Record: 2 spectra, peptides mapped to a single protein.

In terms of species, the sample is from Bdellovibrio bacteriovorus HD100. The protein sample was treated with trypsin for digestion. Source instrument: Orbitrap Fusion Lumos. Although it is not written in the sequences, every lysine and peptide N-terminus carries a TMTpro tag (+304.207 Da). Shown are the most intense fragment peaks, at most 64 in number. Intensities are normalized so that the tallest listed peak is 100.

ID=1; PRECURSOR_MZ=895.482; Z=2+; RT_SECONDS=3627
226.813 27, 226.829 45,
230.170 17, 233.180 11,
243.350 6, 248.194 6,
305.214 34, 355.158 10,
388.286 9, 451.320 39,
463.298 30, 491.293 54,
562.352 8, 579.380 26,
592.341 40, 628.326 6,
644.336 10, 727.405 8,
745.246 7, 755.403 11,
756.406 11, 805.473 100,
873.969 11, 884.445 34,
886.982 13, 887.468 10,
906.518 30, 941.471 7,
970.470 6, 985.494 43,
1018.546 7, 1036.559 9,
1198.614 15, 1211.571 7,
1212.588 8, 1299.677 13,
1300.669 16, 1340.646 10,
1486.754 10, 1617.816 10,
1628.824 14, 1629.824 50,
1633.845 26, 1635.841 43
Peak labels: cleaved tag at 305.214; int PEQ at 355.158; y1 at 451.320; a1 at 463.298; b1 at 491.293; y2-NH3 at 562.352; y2 at 579.380; b2 at 592.341; a3 at 727.405; b3 at 755.403; y4 at 805.473; b4 at 884.445; y5 at 906.518; b5 at 985.494; y8 at 1299.677
Call: WTYETPEQK
Match confidence: 99%
Not ruled out: n/a

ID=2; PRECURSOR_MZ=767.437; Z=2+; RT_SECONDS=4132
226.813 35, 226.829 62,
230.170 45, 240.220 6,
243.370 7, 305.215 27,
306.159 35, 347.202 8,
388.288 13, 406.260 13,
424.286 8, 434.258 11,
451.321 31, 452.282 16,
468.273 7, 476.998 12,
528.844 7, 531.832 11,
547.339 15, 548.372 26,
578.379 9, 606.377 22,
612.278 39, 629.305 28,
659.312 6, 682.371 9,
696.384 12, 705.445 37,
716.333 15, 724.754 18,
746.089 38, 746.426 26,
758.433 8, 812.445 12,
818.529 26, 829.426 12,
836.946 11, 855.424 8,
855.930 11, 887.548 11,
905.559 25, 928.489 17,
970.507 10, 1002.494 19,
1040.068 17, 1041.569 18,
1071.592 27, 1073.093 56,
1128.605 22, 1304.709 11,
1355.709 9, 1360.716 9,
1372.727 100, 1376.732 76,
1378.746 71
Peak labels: cleaved tag at 305.215; y2 at 306.159; b1 at 406.260; a3 at 578.379; b3 at 606.377; y5-NH3 at 612.278; y5 at 629.305; b4 at 705.445; y6 at 716.333; precursor-H2O²⁺ at 758.433; b5 at 818.529; y7 at 829.426; b6-H2O at 887.548; b6 at 905.559; y8 at 928.489; y9 at 1041.569; y10 at 1128.605
Call: TSLVISPPEMR
Match confidence: 99%
Not ruled out: n/a

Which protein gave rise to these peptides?
Type I restriction enzyme endonuclease subunit (hsdR, Q6MH63).

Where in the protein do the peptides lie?
TSLVISPPEMR (617-627), WTYETPEQK (823-831).

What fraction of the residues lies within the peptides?
The peptides cover 20 of the 1075 residues, i.e. 2%.